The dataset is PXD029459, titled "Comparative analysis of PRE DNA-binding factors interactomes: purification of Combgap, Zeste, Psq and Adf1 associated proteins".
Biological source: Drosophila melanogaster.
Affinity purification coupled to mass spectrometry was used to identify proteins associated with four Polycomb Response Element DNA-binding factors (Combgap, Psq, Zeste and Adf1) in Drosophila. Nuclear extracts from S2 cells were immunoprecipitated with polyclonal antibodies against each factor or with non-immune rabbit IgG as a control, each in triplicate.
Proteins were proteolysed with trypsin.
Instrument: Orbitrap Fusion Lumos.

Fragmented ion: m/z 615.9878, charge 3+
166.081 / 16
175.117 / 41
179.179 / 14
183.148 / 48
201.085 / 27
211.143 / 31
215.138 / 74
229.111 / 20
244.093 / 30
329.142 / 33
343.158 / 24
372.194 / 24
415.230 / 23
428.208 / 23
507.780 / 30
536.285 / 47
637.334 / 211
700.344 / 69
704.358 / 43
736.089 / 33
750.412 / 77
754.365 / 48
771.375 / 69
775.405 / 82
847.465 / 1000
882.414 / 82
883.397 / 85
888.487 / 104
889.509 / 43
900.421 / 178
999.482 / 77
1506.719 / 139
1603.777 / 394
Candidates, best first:
- QHGYTIAEVPITFVDR (99%)
Mods: none
Chemical formula: C84H128N22O25
Calculated mass: 1844.9421 Da
Precursor error: -0.3 ppm
Cleavages seen: 8 of 15
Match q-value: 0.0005
Precursor neutral mass: 1844.942 Da
Residues the ladder does not order: Q1-I6, F13-D15
Peak identities:
mz,ion
175.117,y1
536.285,y4
637.334,y5
750.412,y6
847.465,y7
700.344,b6
771.375,b7
900.421,b8
999.482,b9
372.194,y3-NH3
415.230,y7-H2O++
754.365,b7-NH3
882.414,b8-H2O
883.397,b8-NH3
183.148,internal PI-CO
201.085,internal AE
211.143,internal PI
215.138,internal TI